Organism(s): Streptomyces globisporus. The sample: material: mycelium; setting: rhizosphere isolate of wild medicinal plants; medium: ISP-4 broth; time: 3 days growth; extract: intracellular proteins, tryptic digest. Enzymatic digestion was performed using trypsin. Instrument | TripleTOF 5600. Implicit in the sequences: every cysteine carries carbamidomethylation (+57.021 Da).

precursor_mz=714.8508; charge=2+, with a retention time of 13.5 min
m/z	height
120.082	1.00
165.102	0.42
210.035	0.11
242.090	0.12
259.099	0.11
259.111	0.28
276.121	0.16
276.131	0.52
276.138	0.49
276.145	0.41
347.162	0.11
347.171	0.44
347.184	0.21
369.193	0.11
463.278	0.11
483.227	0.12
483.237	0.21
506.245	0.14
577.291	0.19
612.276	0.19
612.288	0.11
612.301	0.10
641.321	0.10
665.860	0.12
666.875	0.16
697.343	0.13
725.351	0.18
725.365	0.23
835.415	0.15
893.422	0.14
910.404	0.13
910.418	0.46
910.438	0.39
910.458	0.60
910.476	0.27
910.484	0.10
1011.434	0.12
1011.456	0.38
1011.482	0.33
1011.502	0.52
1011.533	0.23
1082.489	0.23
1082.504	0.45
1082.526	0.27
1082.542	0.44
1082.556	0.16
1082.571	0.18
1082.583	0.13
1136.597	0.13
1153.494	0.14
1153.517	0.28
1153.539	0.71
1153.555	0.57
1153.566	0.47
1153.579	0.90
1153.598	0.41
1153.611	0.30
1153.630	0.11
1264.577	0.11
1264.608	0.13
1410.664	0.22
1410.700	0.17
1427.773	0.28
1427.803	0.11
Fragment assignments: y3 (369.193), y4 (483.237), y5 (612.288), y6 (725.365), y8 (910.458), y9 (1011.502), y9++ (506.245), y10 (1082.526), y11 (1153.566), y11++ (577.291), y12++ (641.321), b2 (276.131), b3 (347.171), y7-H2O (835.415), y8-NH3 (893.422), y12-NH3 (1264.608), b2-NH3 (259.111), imm. F (120.082)
First choice: FQAATGQLENHGR
Confidence in the match: 99%
Alternatives: none close
Molecular formula: C60H93N21O20
Share of listed intensity explained: 32%
Cleavages seen: 9 of 12
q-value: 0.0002
From protein: Large ribosomal subunit protein uL29 (rpmC, A0A2U8NMW7)
Order not shown by the fragments: G6-Q7, H11-R13